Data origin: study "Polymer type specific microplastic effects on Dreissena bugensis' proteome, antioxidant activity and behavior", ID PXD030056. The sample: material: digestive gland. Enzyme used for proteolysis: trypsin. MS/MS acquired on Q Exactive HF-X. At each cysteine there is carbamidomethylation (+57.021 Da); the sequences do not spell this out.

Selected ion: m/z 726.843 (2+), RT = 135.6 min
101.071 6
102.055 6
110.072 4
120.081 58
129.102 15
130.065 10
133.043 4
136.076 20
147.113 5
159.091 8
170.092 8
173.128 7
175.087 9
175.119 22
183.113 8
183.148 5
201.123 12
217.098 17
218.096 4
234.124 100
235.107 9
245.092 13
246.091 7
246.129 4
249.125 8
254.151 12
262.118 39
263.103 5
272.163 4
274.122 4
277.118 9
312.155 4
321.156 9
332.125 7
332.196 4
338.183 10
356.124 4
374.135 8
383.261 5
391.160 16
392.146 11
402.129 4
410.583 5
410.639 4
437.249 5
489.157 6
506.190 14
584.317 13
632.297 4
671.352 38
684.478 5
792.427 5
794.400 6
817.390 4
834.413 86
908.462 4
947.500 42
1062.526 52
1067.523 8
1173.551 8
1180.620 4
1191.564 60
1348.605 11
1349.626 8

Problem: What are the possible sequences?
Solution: {"NFEDIYSFVYR": "very strong, 99%"}

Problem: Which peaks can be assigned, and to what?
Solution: y1 175.119 | y2 338.183 | y3 437.249 | y4 584.317 | y5 671.352 | y6 834.413 | y7 947.500 | y8 1062.526 | y9 1191.564 | b2 262.118 | b3 391.160 | b4 506.190 | y2-17 321.156 | y6-17 817.390 | y9-18 1173.551 | b2-17 245.092 | b3-17 374.135 | b4-17 489.157 | a2 234.124 | SF-18 internal 217.098 | SF internal 235.107 | FE-28 internal 249.125 | FE internal 277.118 | FED internal 392.146 | imm(E) 102.055 | imm(F) 120.081 | imm(Y) 136.076

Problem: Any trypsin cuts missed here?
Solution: No.

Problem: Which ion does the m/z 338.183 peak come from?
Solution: m/z 338.183 is labelled y2, which refers to the last 2 residues (YR), charge 1+.

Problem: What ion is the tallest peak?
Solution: m/z 234.124: a2, the first 2 residues (NF), charge 1+, minus CO.